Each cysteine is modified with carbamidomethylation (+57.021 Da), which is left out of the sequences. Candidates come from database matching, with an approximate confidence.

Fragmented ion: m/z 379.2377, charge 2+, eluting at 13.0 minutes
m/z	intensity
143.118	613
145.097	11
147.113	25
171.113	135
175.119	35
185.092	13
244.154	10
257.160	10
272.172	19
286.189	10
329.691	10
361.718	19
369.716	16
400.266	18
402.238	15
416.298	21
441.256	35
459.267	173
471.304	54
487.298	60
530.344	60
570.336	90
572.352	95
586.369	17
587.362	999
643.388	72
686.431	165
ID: AVGNLRK (prob. 99%)
Mods: none | Calculated mass: 756.4606 Da | Mass error: +0.3 ppm | Matched intensity: 77% | Cleavages seen: 5 of 6 | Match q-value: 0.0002 | Taxon: Homo sapiens | Measured neutral mass: 756.461 Da | Order not fixed by the main ion series: L5-R6
Annotated peaks:
- 143.118: a2
- 147.113: y1
- 171.113: b2
- 257.160: y4-NH3++
- 286.189: y2-NH3
- 416.298: y3
- 441.256: int GNLR
- 530.344: y4
- 570.336: y5-NH3
- 587.362: y5
- 686.431: y6

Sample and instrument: In terms of species, the sample is from Homo sapiens. Conditions of this sample: material: laser-microdissected glomeruli (FFPE kidney biopsy); clinical group: C3 glomerulonephritis. The proteins underwent trypsin digestion.